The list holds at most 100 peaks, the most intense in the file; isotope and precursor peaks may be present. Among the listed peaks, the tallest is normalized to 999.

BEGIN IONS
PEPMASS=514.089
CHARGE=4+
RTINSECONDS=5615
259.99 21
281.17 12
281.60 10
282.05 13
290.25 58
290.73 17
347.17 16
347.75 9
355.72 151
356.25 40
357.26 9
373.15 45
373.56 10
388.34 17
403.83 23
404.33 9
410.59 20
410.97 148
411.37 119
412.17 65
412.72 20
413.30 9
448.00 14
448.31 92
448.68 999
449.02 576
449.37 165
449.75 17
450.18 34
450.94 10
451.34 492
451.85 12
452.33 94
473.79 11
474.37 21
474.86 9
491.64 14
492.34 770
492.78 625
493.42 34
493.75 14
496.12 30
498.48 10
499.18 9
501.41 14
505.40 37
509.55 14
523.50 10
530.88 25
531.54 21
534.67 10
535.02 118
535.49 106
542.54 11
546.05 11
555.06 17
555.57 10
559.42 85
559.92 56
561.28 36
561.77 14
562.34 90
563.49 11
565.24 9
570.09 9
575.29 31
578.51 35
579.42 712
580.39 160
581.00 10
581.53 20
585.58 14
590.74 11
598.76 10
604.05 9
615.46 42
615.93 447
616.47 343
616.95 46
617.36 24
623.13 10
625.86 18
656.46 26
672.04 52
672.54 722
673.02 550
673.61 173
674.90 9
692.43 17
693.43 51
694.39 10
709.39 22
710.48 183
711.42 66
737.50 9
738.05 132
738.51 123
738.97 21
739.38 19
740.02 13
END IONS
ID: [+304.2071]-K[+304.2071]PIIGILMQK[+304.2071]
Confidence: 0.99
Other candidates: none
Chemical formula: C77[13C]21H172N16[15N]6O21S
Calculated monoisotopic mass: 2052.3315 Da
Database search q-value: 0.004
Observed mass: 2052.327 Da
Stretches of unproven order: K1-G5
Identified fragments:
y_3++	355.72
y_1	451.34
b_5++	559.42
y_2-NH3	562.34
y_2-NH3 M+1	563.49
y_2	579.42
y_2 M+1	580.39
b_6++	615.93
b_7++	672.54
y_3	710.48
y_3 M+1	711.42
b_8++	738.05

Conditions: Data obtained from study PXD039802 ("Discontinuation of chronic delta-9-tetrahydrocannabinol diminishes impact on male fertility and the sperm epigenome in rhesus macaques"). The sample originates from Macaca mulatta. Experimental condition: run type: fraction series; material: seminal fluid; mixed conditions: pre-THC, moderate THC, heavy THC and post-discontinuation samples plus pooled reference. Peptides were produced with trypsin as the protease. Which instrument? Orbitrap Fusion. Low-resolution MS/MS; allow 0.5 m/z on fragment masses.